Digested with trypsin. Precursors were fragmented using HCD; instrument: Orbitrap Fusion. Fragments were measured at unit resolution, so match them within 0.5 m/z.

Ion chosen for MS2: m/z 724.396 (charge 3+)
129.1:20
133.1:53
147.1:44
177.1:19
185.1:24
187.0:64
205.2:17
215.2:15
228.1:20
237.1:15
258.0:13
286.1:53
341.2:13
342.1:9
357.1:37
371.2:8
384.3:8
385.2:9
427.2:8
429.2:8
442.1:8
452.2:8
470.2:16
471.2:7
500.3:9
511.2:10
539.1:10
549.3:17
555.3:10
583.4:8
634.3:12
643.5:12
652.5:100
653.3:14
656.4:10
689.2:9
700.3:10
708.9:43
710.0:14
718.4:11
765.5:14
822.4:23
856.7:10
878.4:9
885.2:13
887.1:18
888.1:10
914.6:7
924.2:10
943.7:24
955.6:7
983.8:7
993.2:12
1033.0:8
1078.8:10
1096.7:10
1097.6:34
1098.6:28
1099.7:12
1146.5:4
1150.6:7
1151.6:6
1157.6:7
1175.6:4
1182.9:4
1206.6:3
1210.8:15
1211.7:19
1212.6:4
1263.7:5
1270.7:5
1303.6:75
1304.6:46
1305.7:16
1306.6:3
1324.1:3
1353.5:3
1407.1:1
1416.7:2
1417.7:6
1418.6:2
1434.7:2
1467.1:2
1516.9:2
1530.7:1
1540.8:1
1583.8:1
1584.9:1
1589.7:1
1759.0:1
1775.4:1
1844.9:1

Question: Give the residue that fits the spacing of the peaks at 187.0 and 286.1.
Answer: A residue mass of 99.1, that of valine (V), matches the observed gap of 99.1.

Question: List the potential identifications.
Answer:
- GEVLENLIPEAFAVVREASK, 99%

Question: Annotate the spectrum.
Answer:
147.1  y1+
689.2  y6+
1206.6  y11+
1303.6  y12+
652.5  y12++
1416.7  y13+
708.9  y13++
765.5  y14++
822.4  y15++
887.1  y16++
943.7  y17++
993.2  y18++
187.0  b2+
286.1  b3+
583.4  b11++
129.1  y1-H2O+
643.5  y12-H2O++
258.0  a3+
371.2  a4+
500.3  a5+
539.1  y10++ or b10-H2O++
718.4  p-H2O+++
1304.6  y12+ isotope

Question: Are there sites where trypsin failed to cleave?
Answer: Cleavage did not occur after R16; the total is 1.

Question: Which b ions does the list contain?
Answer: b2, b3 and b11.

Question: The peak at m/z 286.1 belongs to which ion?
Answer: For m/z 286.1, the assignment is b3+: the first 3 residues (GEV), charge 1+.

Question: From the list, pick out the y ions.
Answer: y1, y6, y11, y12, y13, y14, y15, y16, y17 and y18.